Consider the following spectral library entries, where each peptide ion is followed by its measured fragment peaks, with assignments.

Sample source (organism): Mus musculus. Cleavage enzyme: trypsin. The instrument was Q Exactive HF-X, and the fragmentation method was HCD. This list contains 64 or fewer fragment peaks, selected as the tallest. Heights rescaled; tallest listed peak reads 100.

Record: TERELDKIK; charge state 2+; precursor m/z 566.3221
84.0449, 3 = E-H2O immonium; 84.0814, 27 = K-NH3 immonium; 86.0914, 1; 86.0971, 24 = L/I immonium; 110.0717, 10
129.1024, 100 = y1-H2O; 130.0865, 26 = y1-NH3; 136.0759, 12; 147.1129, 56 = y1; 175.1191, 23
214.7410, 8; 226.1190, 10; 242.1862, 5 = y2-H2O; 244.1290, 8 = internal DK; 246.1553, 3
260.1971, 19 = y2; 322.1860, 3; 352.1949, 3; 352.6964, 3; 386.1805, 3
387.1931, 3; 388.2918, 14 = y3; 436.7252, 8 = b7(2+); 479.2744, 7; 484.2650, 11 = b8-H2O(2+)
493.2695, 20 = b8(2+); 557.3157, 22 = precursor-H2O(2+); 629.3270, 5 = b5; 632.2974, 2; 659.3631, 13
676.3382, 3; 730.3997, 16; 744.3517, 35 = b6; 760.8594, 2; 761.3796, 6
828.4268, 1; 856.4518, 2; 872.4473, 27 = b7; 874.4629, 2; 889.4682, 2
957.5405, 4 = a8; 958.5316, 3; 967.5181, 6 = b8-H2O; 985.5306, 17 = b8; 1003.5524, 4
Estimated probability: 99%

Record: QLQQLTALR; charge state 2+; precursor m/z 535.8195
74.0606, 6 = T immonium; 84.0450, 20 = Q-NH3 immonium; 84.0813, 26; 86.0970, 100 = L/I immonium; 87.0558, 4
101.0714, 40 = a1; 110.0717, 27; 120.0809, 26; 129.1024, 57; 175.1190, 44 = y1
197.1288, 39; 214.1549, 34 = a2; 224.1394, 21 = b2-H2O; 225.1227, 15 = b2-NH3; 240.0978, 9
242.1500, 17 = b2; 299.0617, 25; 325.1858, 5; 342.2126, 5 = a3; 352.1990, 7 = b3-H2O
353.1818, 27 = b3-NH3; 359.2400, 14 = y3; 370.2074, 10 = b3; 406.2440, 10 = y7-H2O(2+); 415.0351, 9
460.2879, 37 = y4; 481.2369, 7 = b4-NH3; 526.8146, 41 = precursor-H2O(2+); 573.3723, 29 = y5; 640.3288, 5
649.3458, 4; 673.3380, 5; 684.4066, 8 = y6-NH3; 701.4301, 34 = y6; 712.4114, 10
744.4368, 7; 795.4127, 5; 811.4774, 16 = y7-H2O; 812.4671, 13 = y7-NH3; 813.4537, 6
829.4889, 40 = y7; 896.5704, 3; 924.5574, 4 = y8-H2O; 942.5609, 4
Estimated probability: 99%

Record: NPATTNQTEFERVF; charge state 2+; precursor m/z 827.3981
129.1023, 23; 136.0756, 16; 169.0972, 20 = internal PA; 184.1081, 20 = a2; 195.0765, 32 = b2-NH3
199.1806, 25; 212.1030, 100 = b2; 224.1029, 14; 227.1754, 43; 265.1288, 27 = b3-H2O
266.1129, 55 = b3-NH3; 283.1400, 46 = b3; 339.1654, 9; 340.2588, 8; 364.2210, 10
366.1770, 17 = b4-H2O; 367.1601, 17 = b4-NH3; 384.1877, 19 = b4; 421.2556, 27 = y3; 449.2130, 6
450.1984, 9; 467.2248, 14 = b5-H2O; 468.2112, 5 = b5-NH3; 550.2981, 16 = y4; 564.2407, 3
581.2618, 4 = b6-H2O; 582.2562, 4 = b6-NH3; 599.2748, 4 = b6; 614.3505, 48; 638.3001, 6
687.8345, 5; 697.3676, 31 = y5; 727.4449, 27; 761.3716, 15 = y13-H2O(2+); 761.8683, 16 = y13-NH3(2+)
770.3744, 24 = y13(2+); 810.3789, 14 = b8-H2O; 909.4503, 3 = y7-H2O; 927.4542, 45 = y7; 940.4250, 3
969.4859, 4; 1037.5051, 5 = y8-H2O; 1038.4922, 9 = y8-NH3; 1055.5137, 26 = y8; 1107.5138, 4
1152.5316, 8 = y9-NH3; 1169.5560, 41 = y9; 1252.5958, 4 = y10-H2O; 1253.5825, 6 = y10-NH3; 1270.6058, 57 = y10
1336.6293, 4; 1353.6415, 4 = y11-H2O; 1354.6401, 8; 1371.6532, 68 = y11; 1424.6548, 3
1425.6445, 3; 1442.6885, 21 = y12
Estimated probability: 99%

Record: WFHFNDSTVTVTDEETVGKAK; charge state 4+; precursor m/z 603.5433
170.0597, 20; 173.1284, 100; 183.1128, 10; 186.1239, 12; 187.0870, 11
201.1232, 52 = y2-NH3; 217.0816, 14; 218.1496, 15 = y2; 248.1603, 11; 249.1597, 24
262.1400, 21; 302.1675, 6; 322.1760, 10; 327.6836, 18; 346.1245, 8 = internal TDE
375.2232, 44; 403.2657, 32 = y4; 420.7231, 18; 448.2570, 12; 471.2129, 17 = b3
474.2918, 49; 502.3347, 19 = y5; 539.2731, 26 = y10(2+); 588.8083, 13 = y11(2+); 599.3368, 33
639.3365, 19 = y12(2+); 660.3712, 30; 682.3561, 37; 689.3876, 26; 732.4330, 18
732.9053, 41; 733.4175, 21; 765.8619, 9; 766.3633, 10; 794.4283, 9
830.3229, 8 = b6-NH3; 847.3496, 14 = b6; 861.4677, 19 = y8; 868.4350, 19; 916.3726, 9 = b7-H2O
931.4941, 9; 957.4913, 11; 976.4920, 25 = y9; 999.4088, 10; 1017.4164, 20 = b8-H2O
1035.4280, 12 = b8; 1077.5409, 61 = y10; 1094.5822, 12; 1116.4890, 4 = b9-H2O; 1118.5396, 2
1134.4910, 3 = b9; 1176.6031, 10 = y11; 1205.6024, 2; 1207.6536, 2; 1217.5411, 2 = b10-H2O
1277.6655, 6 = y12; 1278.6467, 3; 1318.6974, 3; 1322.6382, 2
Estimated probability: 99%